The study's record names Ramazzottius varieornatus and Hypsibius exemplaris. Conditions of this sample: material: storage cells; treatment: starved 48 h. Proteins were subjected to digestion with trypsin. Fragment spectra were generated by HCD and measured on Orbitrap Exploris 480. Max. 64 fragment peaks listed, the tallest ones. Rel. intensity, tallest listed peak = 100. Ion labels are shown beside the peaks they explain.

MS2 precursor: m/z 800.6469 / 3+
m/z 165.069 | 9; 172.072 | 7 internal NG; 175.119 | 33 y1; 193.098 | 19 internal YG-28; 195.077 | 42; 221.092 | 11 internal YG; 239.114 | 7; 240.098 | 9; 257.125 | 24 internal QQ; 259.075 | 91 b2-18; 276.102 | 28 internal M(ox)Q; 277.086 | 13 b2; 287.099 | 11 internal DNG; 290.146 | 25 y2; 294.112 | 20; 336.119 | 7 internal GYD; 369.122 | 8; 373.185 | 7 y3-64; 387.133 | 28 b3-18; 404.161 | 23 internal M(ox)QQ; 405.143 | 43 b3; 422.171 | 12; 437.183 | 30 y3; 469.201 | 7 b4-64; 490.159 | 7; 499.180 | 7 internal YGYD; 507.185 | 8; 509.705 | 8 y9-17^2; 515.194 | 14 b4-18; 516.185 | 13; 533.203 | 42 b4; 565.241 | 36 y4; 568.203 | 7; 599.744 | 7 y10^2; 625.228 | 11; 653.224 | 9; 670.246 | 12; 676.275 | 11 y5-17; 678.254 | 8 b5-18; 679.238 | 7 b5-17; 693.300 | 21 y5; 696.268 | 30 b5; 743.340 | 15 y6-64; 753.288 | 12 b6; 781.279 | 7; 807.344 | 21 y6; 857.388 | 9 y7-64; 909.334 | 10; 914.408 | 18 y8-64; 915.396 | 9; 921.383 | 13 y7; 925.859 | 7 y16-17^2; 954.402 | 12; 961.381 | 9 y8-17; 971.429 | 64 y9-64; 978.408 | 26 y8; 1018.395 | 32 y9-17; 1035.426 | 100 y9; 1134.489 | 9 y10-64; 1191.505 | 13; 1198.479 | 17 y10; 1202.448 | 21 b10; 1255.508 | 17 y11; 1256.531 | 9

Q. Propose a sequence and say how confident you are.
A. (ac)-SM(ox)QQYGYDNGYGGNNQQM(ox)DR
Confidence in the match: firm, 99%

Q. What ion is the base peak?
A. The signal at m/z 1035.426 is annotated y9: the last 9 residues (GGNNQQMDR), charge 1+.